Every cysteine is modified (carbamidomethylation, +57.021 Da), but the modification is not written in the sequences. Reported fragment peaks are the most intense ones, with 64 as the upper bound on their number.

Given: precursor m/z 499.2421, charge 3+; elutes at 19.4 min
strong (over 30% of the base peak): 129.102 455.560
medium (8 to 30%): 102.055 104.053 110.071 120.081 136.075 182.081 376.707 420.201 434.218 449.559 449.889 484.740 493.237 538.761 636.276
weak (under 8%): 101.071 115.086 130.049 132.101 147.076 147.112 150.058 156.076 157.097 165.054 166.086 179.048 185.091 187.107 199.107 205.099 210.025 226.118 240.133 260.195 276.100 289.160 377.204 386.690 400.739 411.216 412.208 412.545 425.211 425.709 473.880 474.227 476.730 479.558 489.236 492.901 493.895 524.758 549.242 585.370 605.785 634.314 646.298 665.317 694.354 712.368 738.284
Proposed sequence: ERLRSSMSENRM (prob. 0.90)
PTMs: none
Chemical formula: C57H102N22O21S2
Theoretical neutral mass: 1494.7031 Da
Error: +0.9 ppm
Intensity explained: 20%
Protein's organism: Homo sapiens
Residues whose order the peaks leave open: E1-R2, L3-M7, N10-R11
Identified fragments:
mz,ion
150.058,y1
420.201,y3
549.242,y4
636.276,y5
605.785,y10(2+)
538.761,b9(2+)
712.368,b6-NH3
665.317,b11-NH3(2+)
102.055,a1
493.237,precursor-H2O(3+)
104.053,immonium M

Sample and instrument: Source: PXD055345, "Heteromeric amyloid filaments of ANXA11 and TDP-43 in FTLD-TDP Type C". Species of origin: Homo sapiens. Conditions of this sample: material: prefrontal cortex, sarkosyl-insoluble filament extract; clinical group: FTLD-TDP type C; extract: sarkosyl-insoluble, chymotrypsin digest; fraction: 1. Proteolytic enzyme: chymotrypsin. Spectra were acquired by HCD fragmentation; the instrument was Q Exactive Plus.